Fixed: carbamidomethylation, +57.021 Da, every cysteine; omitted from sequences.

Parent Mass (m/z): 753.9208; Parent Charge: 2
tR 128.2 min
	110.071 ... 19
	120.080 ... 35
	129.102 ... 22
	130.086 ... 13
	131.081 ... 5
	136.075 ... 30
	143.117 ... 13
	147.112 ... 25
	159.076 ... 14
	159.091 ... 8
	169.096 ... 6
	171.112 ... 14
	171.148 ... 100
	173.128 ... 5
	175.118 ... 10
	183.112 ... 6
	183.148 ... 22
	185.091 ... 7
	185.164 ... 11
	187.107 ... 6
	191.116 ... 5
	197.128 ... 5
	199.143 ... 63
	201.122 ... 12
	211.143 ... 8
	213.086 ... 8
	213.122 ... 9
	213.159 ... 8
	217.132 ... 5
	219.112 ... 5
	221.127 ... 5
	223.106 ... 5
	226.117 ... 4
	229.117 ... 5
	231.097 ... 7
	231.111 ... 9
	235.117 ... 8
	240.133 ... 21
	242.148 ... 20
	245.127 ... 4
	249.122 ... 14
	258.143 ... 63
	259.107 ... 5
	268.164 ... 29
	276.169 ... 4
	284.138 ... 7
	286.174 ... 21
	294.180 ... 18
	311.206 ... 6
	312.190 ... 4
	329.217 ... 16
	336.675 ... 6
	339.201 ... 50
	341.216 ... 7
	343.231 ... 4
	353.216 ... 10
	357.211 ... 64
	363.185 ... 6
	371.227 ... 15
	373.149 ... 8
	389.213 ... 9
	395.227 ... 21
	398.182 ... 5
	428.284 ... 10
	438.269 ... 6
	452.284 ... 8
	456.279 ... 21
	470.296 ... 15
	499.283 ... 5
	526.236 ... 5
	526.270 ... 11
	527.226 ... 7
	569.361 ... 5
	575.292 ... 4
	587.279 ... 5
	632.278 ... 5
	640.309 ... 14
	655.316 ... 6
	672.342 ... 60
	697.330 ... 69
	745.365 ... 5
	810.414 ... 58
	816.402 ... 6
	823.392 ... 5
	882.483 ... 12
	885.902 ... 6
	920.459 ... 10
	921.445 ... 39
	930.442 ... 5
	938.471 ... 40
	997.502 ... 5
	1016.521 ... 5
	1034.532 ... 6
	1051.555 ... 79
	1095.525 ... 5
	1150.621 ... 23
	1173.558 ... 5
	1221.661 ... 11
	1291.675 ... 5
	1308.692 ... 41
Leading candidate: VVSAVLQLGNMTFK (0.99)
Chemical formula: C68H115N17O19S
Mass error: -0.4 ppm
Share of listed intensity explained: 72%
Bonds covered: 12 of 13
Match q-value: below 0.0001
Measured neutral mass: 1505.827 Da
Peak annotations: immonium F at 120.080, y1-18 at 129.102, y1-17 at 130.086, int SA-28 at 131.081, int AV-28 at 143.117, y1 at 147.112, int SA at 159.076, int VS-18 at 169.096, int AV at 171.112, a2 at 171.148, int VL-28 at 185.164, int VS at 187.107, b2 at 199.143, int VL at 213.159, int TF-28 at 221.127, int TF-18 at 231.111, int VSA-18 at 240.133, int LQ at 242.148, int TF at 249.122, int VSA at 258.143, b3-18 at 268.164, y2-18 at 276.169, b3 at 286.174, y2 at 294.180, a4 at 329.217, b4-18 at 339.201, int VLQ at 341.216, b4 at 357.211, int SAVL at 371.227, y3 at 395.227, a5 at 428.284, b5-18 at 438.269, b5 at 456.279, y4 at 526.270, b6 at 569.361, y5 at 640.309, y6 at 697.330, y7 at 810.414, y8-18 at 920.459, y8-17 at 921.445, y8 at 938.471, y9-17 at 1034.532, y9 at 1051.555, y10 at 1150.621, y11 at 1221.661, y12-17 at 1291.675, y12 at 1308.692

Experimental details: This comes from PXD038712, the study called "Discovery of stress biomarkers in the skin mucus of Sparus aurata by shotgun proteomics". The sample under study is from Sparus aurata. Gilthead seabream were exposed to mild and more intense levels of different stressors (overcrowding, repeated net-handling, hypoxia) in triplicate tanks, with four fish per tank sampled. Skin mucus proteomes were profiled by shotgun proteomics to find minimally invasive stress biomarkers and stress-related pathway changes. Conditions of this sample: material: skin mucus; treatment: hypoxia. Proteins were cut into peptides with trypsin. Analysis was carried out on Q Exactive.